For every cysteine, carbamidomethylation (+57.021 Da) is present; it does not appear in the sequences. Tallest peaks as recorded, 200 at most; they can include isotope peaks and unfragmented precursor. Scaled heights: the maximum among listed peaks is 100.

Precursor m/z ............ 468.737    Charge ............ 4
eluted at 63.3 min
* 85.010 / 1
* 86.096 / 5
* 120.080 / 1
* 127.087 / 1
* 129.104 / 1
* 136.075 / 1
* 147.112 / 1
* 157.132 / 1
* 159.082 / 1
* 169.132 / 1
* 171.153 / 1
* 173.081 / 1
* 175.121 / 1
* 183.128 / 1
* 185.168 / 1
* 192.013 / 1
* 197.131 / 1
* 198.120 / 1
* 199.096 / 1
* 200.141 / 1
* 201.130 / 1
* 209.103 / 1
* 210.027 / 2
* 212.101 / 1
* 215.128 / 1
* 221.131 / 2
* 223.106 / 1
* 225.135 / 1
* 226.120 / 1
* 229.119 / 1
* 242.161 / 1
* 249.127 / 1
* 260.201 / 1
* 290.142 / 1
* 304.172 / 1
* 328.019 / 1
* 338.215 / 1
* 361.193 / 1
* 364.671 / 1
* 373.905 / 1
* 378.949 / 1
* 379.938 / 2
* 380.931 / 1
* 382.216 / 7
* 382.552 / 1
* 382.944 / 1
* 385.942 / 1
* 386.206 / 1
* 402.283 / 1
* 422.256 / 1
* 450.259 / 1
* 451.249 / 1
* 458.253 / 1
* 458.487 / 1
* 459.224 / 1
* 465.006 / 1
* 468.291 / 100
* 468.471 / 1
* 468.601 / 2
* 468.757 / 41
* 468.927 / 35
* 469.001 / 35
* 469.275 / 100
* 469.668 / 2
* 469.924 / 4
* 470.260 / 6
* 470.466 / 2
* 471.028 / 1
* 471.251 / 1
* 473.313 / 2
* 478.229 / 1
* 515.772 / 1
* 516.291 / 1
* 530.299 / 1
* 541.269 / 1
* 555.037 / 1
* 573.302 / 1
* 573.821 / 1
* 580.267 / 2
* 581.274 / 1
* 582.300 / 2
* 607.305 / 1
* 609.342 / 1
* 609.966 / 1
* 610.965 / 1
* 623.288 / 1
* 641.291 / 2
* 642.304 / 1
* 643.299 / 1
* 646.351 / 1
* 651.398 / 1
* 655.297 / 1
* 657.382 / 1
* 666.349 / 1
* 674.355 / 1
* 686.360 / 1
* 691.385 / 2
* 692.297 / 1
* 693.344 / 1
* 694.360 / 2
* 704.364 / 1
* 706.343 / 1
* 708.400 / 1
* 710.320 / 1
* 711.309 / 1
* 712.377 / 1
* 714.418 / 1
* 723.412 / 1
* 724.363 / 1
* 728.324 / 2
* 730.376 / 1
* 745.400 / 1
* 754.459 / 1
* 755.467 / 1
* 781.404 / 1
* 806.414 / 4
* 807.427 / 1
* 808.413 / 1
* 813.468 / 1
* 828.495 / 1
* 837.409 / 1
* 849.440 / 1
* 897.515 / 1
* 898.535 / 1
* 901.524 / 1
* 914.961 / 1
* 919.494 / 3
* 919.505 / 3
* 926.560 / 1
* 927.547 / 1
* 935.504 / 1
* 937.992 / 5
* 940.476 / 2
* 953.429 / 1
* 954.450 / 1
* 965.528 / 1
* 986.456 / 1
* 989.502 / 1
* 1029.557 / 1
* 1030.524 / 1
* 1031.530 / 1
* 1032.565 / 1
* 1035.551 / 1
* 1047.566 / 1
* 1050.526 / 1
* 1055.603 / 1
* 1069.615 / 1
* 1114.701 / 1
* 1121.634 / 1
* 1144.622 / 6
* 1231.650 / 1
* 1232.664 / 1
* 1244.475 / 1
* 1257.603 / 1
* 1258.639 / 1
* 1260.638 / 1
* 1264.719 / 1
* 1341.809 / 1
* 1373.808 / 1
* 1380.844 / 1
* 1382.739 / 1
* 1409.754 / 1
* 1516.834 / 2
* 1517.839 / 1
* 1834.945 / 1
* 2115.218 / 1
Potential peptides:
  TFQTYSPQIDSMAVKR: 99%
Elemental formula: C82H130N22O26S
Intensity explained: 10%
Protein: Large ribosomal subunit protein bL19 (rplS, Q3KHJ1)
Position in protein: 74-89
Taxon: Pseudomonas fluorescens
Assigned peaks: L/I immonium 86.096, F immonium 120.080, Y immonium 136.075, y1 175.121, a2 221.131, b2 249.127, y10^3 382.216, y10^3 isotope 382.552, y3 402.283, y8-H2O^2 451.249, y4 473.313, b4 478.229, y9-NH3^2 515.772, b5-H2O 623.288, b5 641.291, y6-NH3 674.355, y6 691.385, b6-H2O 710.320, b6-NH3 711.309, b6 728.324, y7 806.414, y8 919.505, b8 953.429, y9-H2O 1029.557, y9-NH3 1030.524, y9-NH3 isotope 1031.530, y9 1047.566, y10 1144.622, y11 1231.650, y11 isotope 1232.664

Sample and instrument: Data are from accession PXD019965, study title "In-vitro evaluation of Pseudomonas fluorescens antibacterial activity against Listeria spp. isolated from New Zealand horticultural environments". The sample material stems from Pseudomonas fluorescens. Sample conditions: material: cells; medium: BHI broth; time: 24 h growth; extract: whole-cell lysate, tryptic digest. The sample was digested using trypsin. The instrument in this experiment was TripleTOF 6600.